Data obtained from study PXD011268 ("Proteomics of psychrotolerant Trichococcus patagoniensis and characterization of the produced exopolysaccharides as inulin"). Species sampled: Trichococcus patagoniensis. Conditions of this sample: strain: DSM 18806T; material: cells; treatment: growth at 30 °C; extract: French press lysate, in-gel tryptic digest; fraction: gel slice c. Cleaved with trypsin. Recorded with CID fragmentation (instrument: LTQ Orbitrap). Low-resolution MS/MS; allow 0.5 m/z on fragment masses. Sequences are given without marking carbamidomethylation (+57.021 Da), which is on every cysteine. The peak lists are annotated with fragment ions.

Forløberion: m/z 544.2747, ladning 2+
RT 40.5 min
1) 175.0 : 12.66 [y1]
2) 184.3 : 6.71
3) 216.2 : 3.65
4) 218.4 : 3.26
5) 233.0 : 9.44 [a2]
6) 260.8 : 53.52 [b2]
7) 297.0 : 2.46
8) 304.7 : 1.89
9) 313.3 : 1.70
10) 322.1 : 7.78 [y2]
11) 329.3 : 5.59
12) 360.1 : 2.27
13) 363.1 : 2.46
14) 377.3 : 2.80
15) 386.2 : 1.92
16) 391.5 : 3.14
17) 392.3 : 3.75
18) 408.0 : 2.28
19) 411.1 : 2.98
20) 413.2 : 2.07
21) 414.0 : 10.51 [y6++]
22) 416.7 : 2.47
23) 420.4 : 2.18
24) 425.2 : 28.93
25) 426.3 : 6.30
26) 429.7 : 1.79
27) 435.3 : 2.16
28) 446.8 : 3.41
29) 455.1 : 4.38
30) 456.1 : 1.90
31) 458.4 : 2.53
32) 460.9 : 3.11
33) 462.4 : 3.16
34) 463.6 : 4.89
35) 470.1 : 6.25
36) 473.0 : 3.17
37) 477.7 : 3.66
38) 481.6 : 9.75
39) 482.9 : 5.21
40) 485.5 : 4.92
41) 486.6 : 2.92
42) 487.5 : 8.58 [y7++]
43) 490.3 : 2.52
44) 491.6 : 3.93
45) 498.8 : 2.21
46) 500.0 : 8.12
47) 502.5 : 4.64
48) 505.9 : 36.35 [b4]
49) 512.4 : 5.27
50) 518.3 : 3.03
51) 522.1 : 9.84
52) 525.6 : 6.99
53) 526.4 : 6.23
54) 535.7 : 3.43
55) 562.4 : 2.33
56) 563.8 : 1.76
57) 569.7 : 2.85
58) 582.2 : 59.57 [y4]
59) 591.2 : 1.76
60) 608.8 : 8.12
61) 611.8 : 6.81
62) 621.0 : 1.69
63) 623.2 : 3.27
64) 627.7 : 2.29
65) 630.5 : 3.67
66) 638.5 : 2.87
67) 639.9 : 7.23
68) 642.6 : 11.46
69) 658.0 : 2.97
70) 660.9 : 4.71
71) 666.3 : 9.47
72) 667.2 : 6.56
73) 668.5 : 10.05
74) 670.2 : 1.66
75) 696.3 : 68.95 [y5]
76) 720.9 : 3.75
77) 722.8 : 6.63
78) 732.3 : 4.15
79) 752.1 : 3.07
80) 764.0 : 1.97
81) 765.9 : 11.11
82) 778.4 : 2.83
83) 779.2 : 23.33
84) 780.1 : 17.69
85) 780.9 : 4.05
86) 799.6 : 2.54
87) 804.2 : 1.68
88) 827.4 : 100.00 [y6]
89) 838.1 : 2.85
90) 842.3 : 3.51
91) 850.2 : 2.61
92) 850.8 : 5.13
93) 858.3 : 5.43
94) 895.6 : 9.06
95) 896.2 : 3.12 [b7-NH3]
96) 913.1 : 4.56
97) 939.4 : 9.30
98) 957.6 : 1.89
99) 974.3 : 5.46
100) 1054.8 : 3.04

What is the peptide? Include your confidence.
LFMNPYFR (very strong, 99%)

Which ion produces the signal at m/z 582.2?
The signal at m/z 582.2 corresponds to y4, namely the last 4 residues (PYFR), charge 1+.

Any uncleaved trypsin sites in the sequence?
Missed sites: 0.

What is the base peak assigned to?
The peak at m/z 827.4 is assigned to y6, which represents the last 6 residues (MNPYFR), charge 1+.

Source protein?
Glycerol-3-phosphate dehydrogenase [NAD(P)+] (gpsA, A0A2T5IME9), residues 171 to 178.